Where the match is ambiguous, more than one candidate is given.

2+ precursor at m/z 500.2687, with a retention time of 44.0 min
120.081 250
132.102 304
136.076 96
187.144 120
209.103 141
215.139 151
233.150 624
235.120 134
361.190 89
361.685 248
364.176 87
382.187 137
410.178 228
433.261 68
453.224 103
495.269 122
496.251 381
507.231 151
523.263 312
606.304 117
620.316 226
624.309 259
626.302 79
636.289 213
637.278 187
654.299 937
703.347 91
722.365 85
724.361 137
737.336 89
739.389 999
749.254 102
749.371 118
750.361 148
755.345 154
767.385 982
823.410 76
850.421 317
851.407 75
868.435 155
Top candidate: FPHASNITL
Reliability: 99%
Formula: C46H70N12O13; Calculated mass: 998.5185 Da; Explained intensity: 73%; Protein's organism: Homo sapiens; Order not shown by the fragments: F1-H3, S5-N6
Fragment annotation: 120.081 = imm(F); 132.102 = y1; 209.103 = internal HA; 215.139 = y2-H2O; 233.150 = y2; 235.120 = internal PH; 364.176 = b3-H2O; 382.187 = b3; 410.178 = internal HASN; 453.224 = b4; 507.231 = internal PHASN; 620.316 = internal PHASNI; 626.302 = a6; 636.289 = b6-H2O; 637.278 = b6-NH3; 654.299 = b6; 739.389 = a7; 749.371 = b7-H2O; 750.361 = b7-NH3; 767.385 = b7; 850.421 = b8-H2O; 851.407 = b8-NH3; 868.435 = b8

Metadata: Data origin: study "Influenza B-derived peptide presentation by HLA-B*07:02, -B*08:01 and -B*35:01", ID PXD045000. Sample species: Homo sapiens. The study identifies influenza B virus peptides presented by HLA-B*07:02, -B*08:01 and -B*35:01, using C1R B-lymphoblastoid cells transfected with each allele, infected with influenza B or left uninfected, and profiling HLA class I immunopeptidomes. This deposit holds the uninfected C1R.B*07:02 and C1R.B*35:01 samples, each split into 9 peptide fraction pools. Sample details: strain: C1R.B*35:01; material: B-lymphoblastoid cells; genotype: transfected with HLA-B*35:01; treatment: uninfected; extract: HLA class I peptides immunopurified with W6/32 antibody; fraction: pool 9. Protease treatment was omitted before the peptides were measured. MS instrument: Q Exactive.